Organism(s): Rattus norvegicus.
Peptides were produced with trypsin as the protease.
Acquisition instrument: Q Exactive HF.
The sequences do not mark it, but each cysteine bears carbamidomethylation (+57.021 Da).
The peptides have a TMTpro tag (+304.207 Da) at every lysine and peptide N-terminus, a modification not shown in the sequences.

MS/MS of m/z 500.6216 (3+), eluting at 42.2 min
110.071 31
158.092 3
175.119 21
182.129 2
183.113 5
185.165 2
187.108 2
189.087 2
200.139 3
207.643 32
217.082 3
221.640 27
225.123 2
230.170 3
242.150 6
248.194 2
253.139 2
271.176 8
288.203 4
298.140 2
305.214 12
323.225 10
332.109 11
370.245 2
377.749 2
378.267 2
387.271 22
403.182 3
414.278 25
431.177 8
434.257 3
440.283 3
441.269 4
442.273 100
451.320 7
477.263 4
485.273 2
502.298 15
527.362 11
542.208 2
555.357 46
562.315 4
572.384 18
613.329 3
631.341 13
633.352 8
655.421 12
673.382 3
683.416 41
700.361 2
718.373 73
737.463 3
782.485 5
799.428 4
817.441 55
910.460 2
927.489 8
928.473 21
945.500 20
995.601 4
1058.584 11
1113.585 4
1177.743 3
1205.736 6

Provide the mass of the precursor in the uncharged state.
By the relation M = (m/z − 1.00728) × 3, M is 1498.843 Da.

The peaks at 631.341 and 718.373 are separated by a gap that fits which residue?
gap=87.032; residue=serine (S); residue mass=87.032

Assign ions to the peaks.
y1 +R 175.119; y2 +I 288.203; y3 +V 387.271; y4 +D 502.298; y5 +E 631.341; y6 +S 718.373; y7 +V 817.441; y8 +Q 945.500; y9 +L 1058.584; b1 +H 442.273; b1^2 221.640; b2 +L 555.357; b3 +Q 683.416; b4 +V 782.485; b7 +SED 1113.585; y1-NH3 158.092; y2-NH3 271.176; y3-NH3 370.245; y4-NH3 485.273; y5-H2O 613.329; y6-H2O 700.361; y7-H2O 799.428; y8-H2O 927.489; y8-NH3 928.473; a1 414.278; a2 527.362; a3 655.421; VS internal 187.108; SE-CO internal 189.087; SE internal 217.082; LQ internal 242.150; SED internal 332.109; VSED internal 431.177; imm H 110.071; cleaved tag 305.214

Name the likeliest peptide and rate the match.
{"HLQVSEDVIR": 0.99}

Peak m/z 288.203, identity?
The signal at m/z 288.203 is annotated y2: the last 2 residues (IR), charge 1+.

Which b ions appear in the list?
b1, b2, b3, b4 and b7.